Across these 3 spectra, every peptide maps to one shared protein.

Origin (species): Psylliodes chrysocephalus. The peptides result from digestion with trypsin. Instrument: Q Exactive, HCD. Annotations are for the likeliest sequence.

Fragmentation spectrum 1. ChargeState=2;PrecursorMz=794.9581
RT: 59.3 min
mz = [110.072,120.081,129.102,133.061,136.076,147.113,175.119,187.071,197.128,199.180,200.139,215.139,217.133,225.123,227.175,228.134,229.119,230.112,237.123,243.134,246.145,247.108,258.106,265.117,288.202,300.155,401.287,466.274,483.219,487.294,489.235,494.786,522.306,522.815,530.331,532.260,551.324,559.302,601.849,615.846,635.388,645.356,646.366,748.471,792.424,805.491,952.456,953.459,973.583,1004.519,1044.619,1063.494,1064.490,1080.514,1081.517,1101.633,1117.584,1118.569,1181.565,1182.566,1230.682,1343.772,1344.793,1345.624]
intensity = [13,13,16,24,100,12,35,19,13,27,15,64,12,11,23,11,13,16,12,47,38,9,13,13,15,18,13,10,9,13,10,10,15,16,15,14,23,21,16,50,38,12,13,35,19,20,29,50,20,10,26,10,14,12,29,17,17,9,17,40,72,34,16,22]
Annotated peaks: [(133.061, "y1 +N"), (246.145, "y2 +I"), (227.175, "b2 +IL"), (522.306, "b5 +GTH"), (635.388, "b6 +I"), (748.471, "b7 +I"), (805.491, "b8 +G"), (973.583, "b10 +PA"), (487.294, "b10 2+"), (1044.619, "b11 +A"), (522.815, "b11 2+"), (1101.633, "b12 +G"), (551.324, "b12 2+"), (1230.682, "b13 +E"), (615.846, "b13 2+"), (1343.772, "b14 +L"), (228.134, "y2-H2O"), (229.119, "y2-NH3"), (199.180, "a2"), (258.106, "int(AGE)"), (300.155, "int(GEL)"), (110.072, "imm. H")]
Ranked matches:
  ILGTHIIGPAAGELIN	almost certain, 99%

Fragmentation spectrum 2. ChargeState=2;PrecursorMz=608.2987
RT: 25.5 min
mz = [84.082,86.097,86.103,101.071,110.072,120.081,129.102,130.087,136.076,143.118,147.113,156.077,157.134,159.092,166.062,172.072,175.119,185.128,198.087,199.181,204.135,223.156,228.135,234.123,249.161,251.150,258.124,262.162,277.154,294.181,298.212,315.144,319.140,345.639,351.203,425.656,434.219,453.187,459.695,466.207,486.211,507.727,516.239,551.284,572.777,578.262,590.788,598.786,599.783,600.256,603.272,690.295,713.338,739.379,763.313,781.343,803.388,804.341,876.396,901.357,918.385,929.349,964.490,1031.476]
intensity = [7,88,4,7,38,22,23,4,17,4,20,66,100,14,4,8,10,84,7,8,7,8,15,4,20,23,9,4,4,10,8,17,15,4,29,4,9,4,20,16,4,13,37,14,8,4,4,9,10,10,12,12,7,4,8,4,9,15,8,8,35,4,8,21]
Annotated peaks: [(156.077, "y1 +H"), (319.140, "y2 +Y"), (466.207, "y3 +F"), (603.272, "y4 +H"), (690.295, "y5 +S"), (804.341, "y6 +N"), (918.385, "y7 +N"), (459.695, "y7 2+"), (1031.476, "y8 +L"), (516.239, "y8 2+"), (572.777, "y9 2+ +L"), (185.128, "b2 +AL"), (298.212, "b3 +L"), (901.357, "y7-NH3"), (507.727, "y8-NH3 2+"), (157.134, "a2"), (599.783, "precursor-NH3 2+"), (228.135, "int(LN)"), (453.187, "int(NNSH)"), (486.211, "int(NSHF)"), (86.097, "imm. L/I"), (110.072, "imm. H"), (120.081, "imm. F"), (136.076, "imm. Y")]
Ranked matches:
  ALLNNSHFYH	almost certain, 99%

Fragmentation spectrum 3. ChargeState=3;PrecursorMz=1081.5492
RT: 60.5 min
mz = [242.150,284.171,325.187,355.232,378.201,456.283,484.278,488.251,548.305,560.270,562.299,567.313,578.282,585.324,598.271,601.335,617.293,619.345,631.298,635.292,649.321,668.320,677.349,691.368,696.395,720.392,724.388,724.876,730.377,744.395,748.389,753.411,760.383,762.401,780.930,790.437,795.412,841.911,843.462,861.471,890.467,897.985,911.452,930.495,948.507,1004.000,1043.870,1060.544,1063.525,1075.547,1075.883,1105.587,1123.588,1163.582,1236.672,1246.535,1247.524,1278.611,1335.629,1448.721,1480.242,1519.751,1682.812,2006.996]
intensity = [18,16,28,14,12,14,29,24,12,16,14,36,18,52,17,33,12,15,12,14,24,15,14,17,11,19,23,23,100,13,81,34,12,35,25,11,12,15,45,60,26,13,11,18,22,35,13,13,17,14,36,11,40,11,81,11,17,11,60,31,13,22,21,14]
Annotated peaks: [(284.171, "y2 +HK"), (753.411, "y7"), (890.467, "y8 +H"), (1163.582, "y10 +C[Carbamidomethyl]I"), (1278.611, "y11 +D"), (1335.629, "y12 +G"), (668.320, "y12 2+"), (1448.721, "y13 +I"), (1519.751, "y14 +A"), (760.383, "y14 2+"), (1682.812, "y15 +Y"), (841.911, "y15 2+"), (2006.996, "y18 +PNI"), (1004.000, "y18 2+"), (1060.544, "y19 2+ +L"), (1043.870, "y28 3+"), (795.412, "b7"), (1123.588, "b10 +QTV"), (562.299, "b10 2+"), (1236.672, "b11 +L"), (724.388, "b13 2+ +PN"), (780.930, "b14 2+ +I"), (897.985, "b16 2+ +YA"), (1480.242, "b27 2+"), (631.298, "y11-NH3 2+"), (1105.587, "b10-H2O"), (1075.547, "precursor-H2O 3+"), (1075.883, "precursor-NH3 3+"), (242.150, "int(AIG)"), (325.187, "int(LPN)"), (488.251, "int(PNIY)")]
Ranked matches:
  IPVNSHFQTVLPNIYAIGDC[Carbamidomethyl]IHGPMLAHK	highly likely, 90%

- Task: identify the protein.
  Dihydrolipoyl dehydrogenase (PSYICH_LOCUS2886, A0A9P0G820).

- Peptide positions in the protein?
  ALLNNSHFYH (87-96), IPVNSHFQTVLPNIYAIGDCIHGPMLAHK (334-362), ILGTHIIGPAAGELIN (447-462).

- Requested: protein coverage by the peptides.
  11% coverage, from 55 of 506 residues.